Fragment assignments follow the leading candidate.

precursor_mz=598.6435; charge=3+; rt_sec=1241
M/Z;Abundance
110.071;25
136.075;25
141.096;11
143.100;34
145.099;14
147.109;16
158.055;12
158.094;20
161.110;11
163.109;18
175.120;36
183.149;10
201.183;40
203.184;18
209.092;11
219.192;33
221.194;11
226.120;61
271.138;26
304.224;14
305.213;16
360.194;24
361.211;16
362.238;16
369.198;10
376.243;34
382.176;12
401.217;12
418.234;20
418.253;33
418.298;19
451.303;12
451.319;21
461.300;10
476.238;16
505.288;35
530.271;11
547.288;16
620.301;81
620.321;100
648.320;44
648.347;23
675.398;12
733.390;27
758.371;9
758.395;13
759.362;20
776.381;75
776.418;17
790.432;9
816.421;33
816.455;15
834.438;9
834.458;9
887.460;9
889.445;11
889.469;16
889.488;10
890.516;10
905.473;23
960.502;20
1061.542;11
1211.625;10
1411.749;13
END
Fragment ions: 175.120 [y1], 418.234 [y4], 547.288 [y5], 648.320 [y6], 776.381 [y7], 889.469 [y8], 960.502 [y9], 1061.542 [y10], 376.243 [b1], 505.288 [b2], 620.321 [b3], 733.390 [b4], 834.458 [b5], 905.473 [b6], 158.094 [y1-NH3], 401.217 [y4-NH3], 758.371 [y7-H2O], 759.362 [y7-NH3], 816.455 [b5-H2O], 887.460 [b6-H2O]
Proposed peptide: (itraq8)-AEDITAIQTESGVR - 99%
Modifications: an iTRAQ 8-plex tag on the N-terminus
Formula: C68[13C]7H128N21[15N]O28
Error: -21.5 ppm
Intensity explained: 39%

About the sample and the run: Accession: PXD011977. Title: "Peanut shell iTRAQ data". Sample origin: Arachis hypogaea. The sample: run type: fraction series; material: shell; extract: high-pH reversed-phase peptide fraction; itraq channels: mixed treatment conditions. Peptides were produced with trypsin as the protease. Measured on TripleTOF 5600.